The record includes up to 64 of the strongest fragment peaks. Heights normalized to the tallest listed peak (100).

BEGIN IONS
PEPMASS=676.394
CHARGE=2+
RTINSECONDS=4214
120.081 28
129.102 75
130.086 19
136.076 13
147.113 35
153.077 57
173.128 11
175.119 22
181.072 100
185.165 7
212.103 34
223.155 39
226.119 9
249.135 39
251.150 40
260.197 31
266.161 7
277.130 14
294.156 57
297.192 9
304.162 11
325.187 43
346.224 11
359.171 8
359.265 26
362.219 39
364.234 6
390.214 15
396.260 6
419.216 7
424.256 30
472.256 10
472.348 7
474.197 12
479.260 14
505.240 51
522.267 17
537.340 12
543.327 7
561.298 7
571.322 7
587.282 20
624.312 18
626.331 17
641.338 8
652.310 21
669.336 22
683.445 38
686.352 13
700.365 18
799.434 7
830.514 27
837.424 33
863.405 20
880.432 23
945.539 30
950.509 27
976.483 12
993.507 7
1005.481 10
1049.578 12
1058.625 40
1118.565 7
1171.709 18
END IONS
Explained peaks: 147.113 y1, 260.197 y2, 359.265 y3, 472.348 y4, 683.445 y6, 830.514 y7, 945.539 y8, 1058.625 y9, 1171.709 y10, 181.072 b1, 294.156 b2, 522.267 b4, 669.336 b5, 880.432 b7, 993.507 b8, 129.102 y1-H2O, 130.086 y1-NH3, 863.405 b7-NH3, 976.483 b8-NH3, 153.077 a1, 266.161 a2, 641.338 a5, 212.103 int. PN, 325.187 int. PNI, 359.171 int. FPN, 424.256 int. PNIV, 472.256 int. FPNI, 474.197 int. DFPN, 537.340 int. PNIVI, 120.081 F immonium
Rank 1: (carb)-HLLDFPNIVIK 0.99
Mods: carbamylation on the N-terminus
Molecular formula: C64H102N16O16
Matched intensity: 59%
Bonds covered: 9 of 10
Neutral mass: 1350.773 Da
Residues whose order the peaks leave open: P6-N7

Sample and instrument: The sample comes from Homo sapiens. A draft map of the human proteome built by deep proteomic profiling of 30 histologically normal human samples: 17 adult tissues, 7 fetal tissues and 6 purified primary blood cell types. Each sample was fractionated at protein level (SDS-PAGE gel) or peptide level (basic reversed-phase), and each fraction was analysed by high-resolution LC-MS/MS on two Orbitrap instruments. The sample: clinical group: histologically normal; time: adult; material: natural killer cells; extract: basic reversed-phase peptide fractionation; method: basic reversed-phase fractionation, LTQ Orbitrap Elite; fraction: 13. Fragmentation used: HCD.